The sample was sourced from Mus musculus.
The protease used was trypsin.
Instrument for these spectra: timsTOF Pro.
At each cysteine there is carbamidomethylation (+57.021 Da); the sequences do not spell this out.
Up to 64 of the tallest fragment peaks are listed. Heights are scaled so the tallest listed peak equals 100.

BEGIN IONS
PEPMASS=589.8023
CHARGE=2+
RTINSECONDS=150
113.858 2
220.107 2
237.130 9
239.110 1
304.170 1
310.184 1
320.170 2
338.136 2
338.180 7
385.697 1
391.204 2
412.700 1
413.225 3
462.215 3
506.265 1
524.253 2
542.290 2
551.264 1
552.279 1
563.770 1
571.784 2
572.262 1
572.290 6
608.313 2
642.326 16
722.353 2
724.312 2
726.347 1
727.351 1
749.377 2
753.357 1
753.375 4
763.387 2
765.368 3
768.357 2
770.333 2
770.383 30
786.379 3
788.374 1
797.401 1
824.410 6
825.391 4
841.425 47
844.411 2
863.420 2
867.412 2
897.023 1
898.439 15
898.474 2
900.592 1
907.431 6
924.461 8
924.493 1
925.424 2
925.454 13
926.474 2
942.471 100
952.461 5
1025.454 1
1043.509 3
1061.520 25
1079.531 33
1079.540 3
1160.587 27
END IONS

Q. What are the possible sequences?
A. VHTAQTQTHR (99%)

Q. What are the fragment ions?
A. b2 = 237.130, a3 = 310.184, b3-H2O = 320.170, b3 = 338.180, y6++ = 385.697, b4-H2O = 391.204, y7-NH3++ = 412.700, y3 = 413.225, y4-NH3 = 524.253, y5 = 642.326, y6-NH3 = 753.357, y6 = 770.383, y7-NH3 = 824.410, y7 = 841.425, y8-H2O = 924.461, y8-NH3 = 925.454, y8 = 942.471, y9-H2O = 1061.520, y9 = 1079.531